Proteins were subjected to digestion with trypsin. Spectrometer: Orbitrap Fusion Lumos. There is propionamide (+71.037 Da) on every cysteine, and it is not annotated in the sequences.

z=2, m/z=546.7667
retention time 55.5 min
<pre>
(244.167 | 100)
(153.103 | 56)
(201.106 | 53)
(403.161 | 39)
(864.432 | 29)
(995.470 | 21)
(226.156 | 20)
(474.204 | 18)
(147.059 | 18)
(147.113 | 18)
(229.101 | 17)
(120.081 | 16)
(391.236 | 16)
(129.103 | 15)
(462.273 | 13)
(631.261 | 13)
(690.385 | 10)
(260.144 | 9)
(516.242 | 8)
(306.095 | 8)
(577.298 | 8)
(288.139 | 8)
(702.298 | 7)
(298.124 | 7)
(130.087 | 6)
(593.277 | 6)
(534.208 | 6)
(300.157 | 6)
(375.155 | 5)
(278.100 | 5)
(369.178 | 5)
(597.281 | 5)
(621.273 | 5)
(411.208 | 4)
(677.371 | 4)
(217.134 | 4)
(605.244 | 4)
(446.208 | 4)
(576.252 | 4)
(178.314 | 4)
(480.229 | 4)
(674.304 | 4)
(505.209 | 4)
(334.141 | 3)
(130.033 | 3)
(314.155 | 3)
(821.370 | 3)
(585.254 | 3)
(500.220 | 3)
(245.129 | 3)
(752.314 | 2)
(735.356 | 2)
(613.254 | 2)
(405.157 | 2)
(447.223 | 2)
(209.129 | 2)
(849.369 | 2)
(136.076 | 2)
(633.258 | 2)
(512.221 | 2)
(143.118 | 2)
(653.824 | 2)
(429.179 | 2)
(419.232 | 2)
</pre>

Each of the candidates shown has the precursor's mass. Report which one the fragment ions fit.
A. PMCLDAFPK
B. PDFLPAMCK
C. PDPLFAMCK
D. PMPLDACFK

PMCLDAFPK, option A.

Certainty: 99%
Fragment annotation: 120.081 (imm F), 129.103 (y1-H2O), 130.087 (y1-NH3), 147.113 (y1), 201.106 (a2), 217.134 (int(FP-CO)), 226.156 (y2-H2O), 229.101 (b2), 244.167 (y2), 245.129 (int(FP)), 260.144 (int(CL-CO)), 278.100 (int(MC-CO)), 288.139 (int(CL)), 300.157 (int(LDA)), 306.095 (int(MC)), 334.141 (int(DAF)), 375.155 (a3), 391.236 (y3), 447.223 (int(LDAF)), 462.273 (y4), 474.204 (int(CLDA)), 534.208 (int(MCLD)), 577.298 (y5), 613.254 (b5-H2O), 631.261 (b5), 674.304 (a6), 690.385 (y6), 702.298 (b6), 821.370 (a7), 849.369 (b7), 864.432 (y7), 995.470 (y8)